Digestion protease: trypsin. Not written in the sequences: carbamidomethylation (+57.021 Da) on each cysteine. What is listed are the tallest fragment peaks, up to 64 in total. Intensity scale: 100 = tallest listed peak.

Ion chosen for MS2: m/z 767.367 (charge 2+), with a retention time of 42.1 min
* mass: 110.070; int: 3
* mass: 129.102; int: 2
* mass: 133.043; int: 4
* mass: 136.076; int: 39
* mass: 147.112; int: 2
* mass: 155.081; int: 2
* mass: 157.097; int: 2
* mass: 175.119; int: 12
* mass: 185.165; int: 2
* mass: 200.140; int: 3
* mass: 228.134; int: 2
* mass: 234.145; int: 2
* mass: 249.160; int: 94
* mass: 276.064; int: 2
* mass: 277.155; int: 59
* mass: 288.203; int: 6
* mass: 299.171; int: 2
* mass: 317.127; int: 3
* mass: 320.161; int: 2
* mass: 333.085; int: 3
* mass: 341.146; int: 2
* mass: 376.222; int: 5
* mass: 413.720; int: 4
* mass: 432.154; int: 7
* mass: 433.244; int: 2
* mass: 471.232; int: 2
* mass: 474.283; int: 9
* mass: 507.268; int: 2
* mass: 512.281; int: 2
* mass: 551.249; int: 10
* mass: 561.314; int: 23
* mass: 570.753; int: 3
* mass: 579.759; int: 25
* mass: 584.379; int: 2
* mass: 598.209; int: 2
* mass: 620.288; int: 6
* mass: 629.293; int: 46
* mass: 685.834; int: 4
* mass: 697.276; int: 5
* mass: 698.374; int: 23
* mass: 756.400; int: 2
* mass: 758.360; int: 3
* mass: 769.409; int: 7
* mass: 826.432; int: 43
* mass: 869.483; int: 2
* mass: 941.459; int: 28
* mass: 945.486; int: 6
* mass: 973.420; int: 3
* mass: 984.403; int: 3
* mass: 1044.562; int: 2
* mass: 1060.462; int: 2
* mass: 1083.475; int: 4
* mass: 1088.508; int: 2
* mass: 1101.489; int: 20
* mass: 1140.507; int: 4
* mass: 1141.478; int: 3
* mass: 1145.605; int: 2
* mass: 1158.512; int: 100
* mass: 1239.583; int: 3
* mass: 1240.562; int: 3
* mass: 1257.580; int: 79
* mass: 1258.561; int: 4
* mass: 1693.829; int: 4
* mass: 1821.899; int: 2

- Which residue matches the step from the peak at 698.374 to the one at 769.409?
  The spacing comes out at 71.035. That corresponds to alanine (A), residue mass 71.037.

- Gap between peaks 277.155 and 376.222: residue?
  The observed gap, 99.067, agrees with the residue mass of valine (V), 99.068.

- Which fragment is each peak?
  1158.512 y10+, 249.160 a2+, 1257.580 y11+, 277.155 b2+, 629.293 y11++, 826.432 y7+, 136.076 Imm-Y, 941.459 y8+, 579.759 y10++, 561.314 y4+, 698.374 y5+, 1101.489 y9+, 175.119 y1+, 551.249 y9++, 474.283 y3+, 432.154 VGCD internal, 769.409 y6+, 620.288 y11-H2O++, 288.203 y2+, 376.222 b3+, 685.834 y12++, 133.043 Imm-C(cam), 1083.475 y9-H2O+, 1140.507 y10-H2O+, 413.720 y7++, 973.420 b9+, 1240.562 y11-NH3+, 110.070 Imm-H, 570.753 y10-H2O++, 758.360 parent-H2O++, 333.085 GCD internal, 317.127 VGC internal, 1141.478 y10-NH3+, 129.102 VG-CO internal, 433.244 b4+, 471.232 y8++, 157.097 VG internal, 276.064 CD internal

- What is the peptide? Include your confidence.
  YIVGCDGAHSWLR (prob. 99%)
Looks chimeric with: NLAAHVSPAFRVEEGDQVTVGQCRPLSK (4+), giving 147.112 y1+, 228.134 b2+, 234.145 y2+, 299.171 b3+, 507.268 b5+, 1044.562 y9+, 1145.605 y10+, 1693.829 b16+, 1821.899 b17+